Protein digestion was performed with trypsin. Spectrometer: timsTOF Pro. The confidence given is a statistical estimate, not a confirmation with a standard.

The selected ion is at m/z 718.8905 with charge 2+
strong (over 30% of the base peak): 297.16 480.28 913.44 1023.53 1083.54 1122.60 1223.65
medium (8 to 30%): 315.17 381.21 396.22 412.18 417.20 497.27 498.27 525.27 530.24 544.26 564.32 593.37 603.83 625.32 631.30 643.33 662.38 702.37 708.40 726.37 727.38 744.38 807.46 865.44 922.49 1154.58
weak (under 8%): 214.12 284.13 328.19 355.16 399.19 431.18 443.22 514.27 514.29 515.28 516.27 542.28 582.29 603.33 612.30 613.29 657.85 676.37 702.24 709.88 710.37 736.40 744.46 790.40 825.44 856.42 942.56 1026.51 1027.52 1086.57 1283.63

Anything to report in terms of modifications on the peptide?
No, none.

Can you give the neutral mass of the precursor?
Neutral mass = 2 × (m/z − 1.00728) = 1435.766 Da.

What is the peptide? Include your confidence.
NVTVTDVDIVFSK - 0.99

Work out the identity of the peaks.
* 381.21 = y3
* 480.28 = y4
* 593.37 = y5
* 708.40 = y6
* 807.46 = y7
* 922.49 = y8
* 1023.53 = y9
* 1122.60 = y10
* 1223.65 = y11
* 214.12 = b2
* 315.17 = b3
* 515.28 = b5
* 603.33 = y11-H2O++
* 603.83 = y11-NH3++
* 297.16 = b3-H2O
* 396.22 = b4-H2O
* 497.27 = b5-H2O
* 612.30 = b6-H2O
* 613.29 = b6-NH3
* 709.88 = precursor-H2O++
* 710.37 = precursor-NH3++
* 328.19 = internal-VDI
* 417.20 = internal-TVTD
* 431.18 = internal-TDVD
* 443.22 = internal-DVDI